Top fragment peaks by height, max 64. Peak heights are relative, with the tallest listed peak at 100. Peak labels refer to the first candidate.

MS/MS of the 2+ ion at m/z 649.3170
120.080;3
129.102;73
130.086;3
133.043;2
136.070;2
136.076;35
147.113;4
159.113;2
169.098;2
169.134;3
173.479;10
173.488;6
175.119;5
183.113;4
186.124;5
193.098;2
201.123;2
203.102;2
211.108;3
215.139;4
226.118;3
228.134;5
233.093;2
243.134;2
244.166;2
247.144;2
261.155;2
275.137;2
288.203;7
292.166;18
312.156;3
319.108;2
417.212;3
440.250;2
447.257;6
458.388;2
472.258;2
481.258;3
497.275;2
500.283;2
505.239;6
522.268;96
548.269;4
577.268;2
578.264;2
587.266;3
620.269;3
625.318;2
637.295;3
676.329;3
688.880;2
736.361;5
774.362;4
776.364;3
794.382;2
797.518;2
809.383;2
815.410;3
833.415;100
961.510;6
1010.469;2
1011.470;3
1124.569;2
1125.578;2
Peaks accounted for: 175.12 y1 +R, 288.20 y2 +L, 522.27 y4 +M[Oxidation]S, 776.36 b7, 505.24 y4-NH3, 133.04 C(cam) immonium
Candidates, best first:
* KTIGEC[Carbamidomethyl]SM[Oxidation]SLR: 0.75
* none of these: 0.25

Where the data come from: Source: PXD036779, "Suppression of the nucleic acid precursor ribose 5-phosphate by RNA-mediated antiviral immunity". Organism(s): Homo sapiens. The study asks how the antiviral kinase PKR changes host glucose metabolism, and proposes that it phosphorylates and inhibits ribose 5-phosphate isomerase A (RPIA). In this proteomics part, split-Venus-tagged RPIA was co-expressed in PKR-suppressed HEK293 cells with either wild-type PKR or kinase-dead PKR (K296R). Complexes were captured by GFP-Trap to map phosphorylated residues. Sample details: strain: HEK293 (PKR suppressed); material: cells; time: 48 h after transfection; extract: GFP-Trap pull-down, tryptic digest. Proteins were subjected to digestion with trypsin. The mass spectrometer was Orbitrap Fusion.